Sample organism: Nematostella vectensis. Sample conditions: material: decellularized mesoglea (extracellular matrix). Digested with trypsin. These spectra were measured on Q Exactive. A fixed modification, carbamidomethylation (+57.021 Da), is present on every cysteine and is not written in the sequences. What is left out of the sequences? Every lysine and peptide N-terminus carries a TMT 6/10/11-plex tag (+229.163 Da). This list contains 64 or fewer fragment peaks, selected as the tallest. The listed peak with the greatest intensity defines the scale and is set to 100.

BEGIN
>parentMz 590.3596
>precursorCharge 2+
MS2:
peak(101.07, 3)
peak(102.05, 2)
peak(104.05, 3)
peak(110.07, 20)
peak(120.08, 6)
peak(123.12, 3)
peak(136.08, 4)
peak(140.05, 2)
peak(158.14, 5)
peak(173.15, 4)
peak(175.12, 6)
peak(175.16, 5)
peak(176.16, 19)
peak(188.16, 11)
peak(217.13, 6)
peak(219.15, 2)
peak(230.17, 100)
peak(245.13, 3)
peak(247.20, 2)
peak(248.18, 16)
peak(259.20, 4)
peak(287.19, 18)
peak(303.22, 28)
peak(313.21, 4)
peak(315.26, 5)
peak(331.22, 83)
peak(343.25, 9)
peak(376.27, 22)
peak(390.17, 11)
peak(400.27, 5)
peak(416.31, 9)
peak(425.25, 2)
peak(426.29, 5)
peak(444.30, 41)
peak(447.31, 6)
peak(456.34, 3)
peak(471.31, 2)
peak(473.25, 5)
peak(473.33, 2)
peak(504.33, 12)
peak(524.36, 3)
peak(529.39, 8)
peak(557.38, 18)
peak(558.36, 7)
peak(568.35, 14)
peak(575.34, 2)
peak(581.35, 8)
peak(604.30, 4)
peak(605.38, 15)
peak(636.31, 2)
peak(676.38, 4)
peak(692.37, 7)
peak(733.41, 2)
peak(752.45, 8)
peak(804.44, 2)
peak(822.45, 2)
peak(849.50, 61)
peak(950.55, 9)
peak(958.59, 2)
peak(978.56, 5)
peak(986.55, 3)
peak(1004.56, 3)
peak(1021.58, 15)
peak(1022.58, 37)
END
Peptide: TPFTGAK
Estimated confidence: 99%
Elemental formula: C49[13C]8H92N10[15N]2O14
Mass error: -1.6 ppm
Cleavages seen: 6 of 6
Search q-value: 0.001
Taxon: Nematostella vectensis
Precursor neutral mass: 1178.705 Da
Order taken from the database: none
Peak assignments: y1 at 376.27; y2 at 447.31; y3 at 504.33; y4 at 605.38; y5 at 752.45; y6 at 849.50; y6(2+) at 425.25; b1 at 331.22; b3 at 575.34; b4 at 676.38; b5 at 733.41; b6 at 804.44; a1 at 303.22; a2 at 400.27; p-H2O(2+) at 581.35; Imm-F at 120.08; tag ion at 230.17